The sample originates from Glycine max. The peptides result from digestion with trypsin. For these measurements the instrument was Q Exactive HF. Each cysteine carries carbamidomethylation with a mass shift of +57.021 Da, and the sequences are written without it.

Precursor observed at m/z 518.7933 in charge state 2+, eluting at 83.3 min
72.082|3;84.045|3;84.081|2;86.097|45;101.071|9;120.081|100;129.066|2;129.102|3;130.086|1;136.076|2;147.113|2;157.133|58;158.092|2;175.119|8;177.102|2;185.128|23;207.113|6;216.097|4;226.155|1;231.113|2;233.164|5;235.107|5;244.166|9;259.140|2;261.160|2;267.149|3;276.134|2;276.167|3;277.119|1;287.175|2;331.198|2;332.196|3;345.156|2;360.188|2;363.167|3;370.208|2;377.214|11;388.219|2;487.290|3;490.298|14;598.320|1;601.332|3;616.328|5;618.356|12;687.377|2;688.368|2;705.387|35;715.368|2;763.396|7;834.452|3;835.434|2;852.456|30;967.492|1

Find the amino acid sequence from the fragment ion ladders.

Given a precursor m/z of 518.7933 and a charge of 2+, the neutral mass equals 1035.572 Da.

y ladder (C-terminus first), start = water + proton (19.018):
y1 175.119: +156.101 = R
y2 276.167: +101.048 = T
y3 377.214: +101.047 = T
y4 490.298: +113.084 = L/I
y5 618.356: +128.058 = Q
y6 705.387: +87.031 = S
y7 852.456: +147.069 = F
Remainder from the last y ion to MH+: 184.12 = tentatively A + L/I, order unknown

In the b series, reading runs from the N-terminus and begins at a proton (1.007):
b2 185.128: +184.121 = tentatively A + L/I, order unknown
b3 332.196: +147.068 = F

These steps get as far as <gap 184.121>FSQLTTR, leaving the gaps open. L = Leu or Ile.

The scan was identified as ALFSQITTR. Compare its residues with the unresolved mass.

184.121: AL, 184.121 by calculation
Total: 1035.571 Da calculated, 1035.572 Da from the precursor.

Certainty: 99%
Peak identities: 84.05 -> Imm-Q-17, 86.10 -> Imm-L/I, 101.07 -> Imm-Q, 120.08 -> Imm-F, 157.13 -> a2, 158.09 -> y1-17, 175.12 -> y1, 185.13 -> b2, 207.11 -> internal FS-28, 216.10 -> internal SQ, 233.16 -> internal LF-28, 235.11 -> internal FS, 259.14 -> y2-17, 261.16 -> internal LF, 276.17 -> y2, 332.20 -> b3, 345.16 -> internal FSQ-18, 360.19 -> y3-17, 363.17 -> internal FSQ, 377.21 -> y3, 490.30 -> y4, 601.33 -> y5-17, 618.36 -> y5, 687.38 -> y6-18, 688.37 -> y6-17, 705.39 -> y6, 834.45 -> y7-18, 835.43 -> y7-17, 852.46 -> y7